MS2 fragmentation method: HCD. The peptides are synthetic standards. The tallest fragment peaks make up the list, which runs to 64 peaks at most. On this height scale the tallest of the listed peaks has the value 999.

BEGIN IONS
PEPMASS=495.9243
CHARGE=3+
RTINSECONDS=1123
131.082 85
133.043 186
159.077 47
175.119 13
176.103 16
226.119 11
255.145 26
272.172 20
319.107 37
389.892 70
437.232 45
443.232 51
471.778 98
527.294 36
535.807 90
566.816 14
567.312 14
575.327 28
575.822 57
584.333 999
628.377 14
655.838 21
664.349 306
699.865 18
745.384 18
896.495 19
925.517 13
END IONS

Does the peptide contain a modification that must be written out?
Affirmative: carbamidomethylation on C3.

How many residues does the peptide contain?
Residues: 14.

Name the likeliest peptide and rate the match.
1. SAC[+57.0215]PQGTRSGVIPR	99%

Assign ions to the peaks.
- 131.08: a2+
- 133.04: imm C(cam)
- 159.08: b2+
- 175.12: y1+
- 226.12: int PQ
- 255.15: y2-NH3+
- 272.17: y2+
- 319.11: b3+
- 389.89: y11+++
- 443.23: y12+++
- 471.78: y9++
- 527.29: y10-NH3++
- 535.81: y10++
- 575.33: y11-H2O++
- 575.82: y11-NH3++
- 584.33: y11++
- 628.38: y6+
- 655.84: y12-NH3++
- 664.35: y12++
- 699.87: y13++
- 925.52: y9-NH3+